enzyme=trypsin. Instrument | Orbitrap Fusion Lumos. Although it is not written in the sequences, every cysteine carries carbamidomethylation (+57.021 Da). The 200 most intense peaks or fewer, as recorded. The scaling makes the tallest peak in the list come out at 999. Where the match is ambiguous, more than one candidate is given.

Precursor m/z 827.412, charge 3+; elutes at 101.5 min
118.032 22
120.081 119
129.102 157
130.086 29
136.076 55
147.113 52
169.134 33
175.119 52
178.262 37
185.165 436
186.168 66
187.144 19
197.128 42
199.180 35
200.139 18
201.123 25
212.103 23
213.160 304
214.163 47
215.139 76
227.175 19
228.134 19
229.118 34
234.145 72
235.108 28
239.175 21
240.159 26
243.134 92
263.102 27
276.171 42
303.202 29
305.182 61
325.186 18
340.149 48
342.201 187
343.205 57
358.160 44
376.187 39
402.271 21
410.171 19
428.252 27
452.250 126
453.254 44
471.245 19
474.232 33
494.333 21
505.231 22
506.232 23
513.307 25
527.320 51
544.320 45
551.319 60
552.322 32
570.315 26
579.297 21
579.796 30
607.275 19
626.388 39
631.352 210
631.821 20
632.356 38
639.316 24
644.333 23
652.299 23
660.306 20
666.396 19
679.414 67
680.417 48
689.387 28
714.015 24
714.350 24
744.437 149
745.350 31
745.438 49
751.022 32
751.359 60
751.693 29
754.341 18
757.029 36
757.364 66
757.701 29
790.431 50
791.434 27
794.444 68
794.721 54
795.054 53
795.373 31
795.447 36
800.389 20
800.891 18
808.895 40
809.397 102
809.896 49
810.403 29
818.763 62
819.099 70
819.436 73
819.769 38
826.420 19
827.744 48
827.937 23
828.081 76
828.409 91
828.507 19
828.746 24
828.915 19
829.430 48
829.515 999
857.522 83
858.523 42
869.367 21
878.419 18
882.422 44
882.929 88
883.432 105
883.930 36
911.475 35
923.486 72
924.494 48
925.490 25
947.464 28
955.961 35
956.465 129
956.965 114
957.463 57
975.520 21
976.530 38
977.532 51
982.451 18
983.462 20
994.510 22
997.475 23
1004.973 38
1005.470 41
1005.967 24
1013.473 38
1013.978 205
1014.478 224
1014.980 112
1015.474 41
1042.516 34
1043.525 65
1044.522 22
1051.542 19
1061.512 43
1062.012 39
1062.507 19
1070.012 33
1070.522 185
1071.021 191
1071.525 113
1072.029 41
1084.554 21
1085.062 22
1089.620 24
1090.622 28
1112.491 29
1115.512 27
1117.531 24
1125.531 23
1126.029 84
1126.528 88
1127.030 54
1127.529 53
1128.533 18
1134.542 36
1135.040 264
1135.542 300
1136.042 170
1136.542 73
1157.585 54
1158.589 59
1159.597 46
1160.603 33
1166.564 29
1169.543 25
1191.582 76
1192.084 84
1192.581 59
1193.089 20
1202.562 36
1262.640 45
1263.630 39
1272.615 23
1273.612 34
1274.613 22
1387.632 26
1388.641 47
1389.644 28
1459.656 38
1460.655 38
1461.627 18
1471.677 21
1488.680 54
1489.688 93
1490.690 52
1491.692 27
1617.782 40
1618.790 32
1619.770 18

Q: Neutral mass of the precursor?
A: 2479.214 Da, found by subtracting 1.00728 from the m/z and multiplying the difference by 3.

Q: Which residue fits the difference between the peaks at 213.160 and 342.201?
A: The residue matching the gap of 129.041 is glutamate (E), residue mass 129.043.

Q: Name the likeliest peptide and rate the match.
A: VLEIDFFKTDDSFEDKVFASK (confidence 0.99)

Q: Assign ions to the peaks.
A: 120.081 imm F, 129.102 y1-18, 130.086 y1-17, 147.113 y1, 185.165 a2, 186.168 a2 M+1, 213.160 b2, 214.163 b2 M+1, 234.145 y2, 305.182 y3, 340.149 int EID-18, 342.201 b3, 343.205 b3 M+1, 358.160 int EID, 376.187 int IDF, 410.171 int DFF, 452.250 y4, 453.254 y4 M+1, 471.245 int LEID, 505.231 int EIDF, 551.319 y5, 552.322 y5 M+1, 570.315 b5, 579.297 y10^2, 679.414 y6, 680.417 y6 M+1, 794.444 y7, 800.389 y14-17^2, 800.891 y14-17^2 M+1, 808.895 y14^2, 882.422 y15^2, 882.929 y15^2 M+1, 883.432 y15^2 M+2, 883.930 y15^2 M+3, 923.486 y8, 924.494 y8 M+1, 925.490 y8 M+2, 955.961 y16^2, 956.465 b16-18^2, 956.965 b16-18^2 M+1, 957.463 b16-18^2 M+2, 975.520 b8-17, 1004.973 y17-17^2, 1005.470 y17-17^2 M+1, 1005.967 y17-17^2 M+2, 1013.473 y17^2, 1061.512 y18-17^2, 1062.012 y18-17^2 M+1, 1062.507 y18-17^2 M+2, 1070.012 y18^2, 1125.531 y19-18^2, 1126.029 y19-17^2, 1126.528 y19-17^2 M+1, 1127.030 y19-17^2 M+2, 1127.529 y19-17^2 M+3, 1134.542 y19^2, 1157.585 y10, 1158.589 y10 M+1, 1159.597 y10 M+2, 1160.603 y10 M+3, 1191.582 b10-17, 1192.581 b10-17 M+1, 1272.615 y11, 1273.612 y11 M+1, 1274.613 y11 M+2, 1387.632 y12, 1471.677 y13-17, 1488.680 y13, 1489.688 y13 M+1, 1490.690 y13 M+2, 1491.692 y13 M+3

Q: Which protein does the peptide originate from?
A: Condensin complex subunit 2 (BRN1, P38170), residues 458 to 478.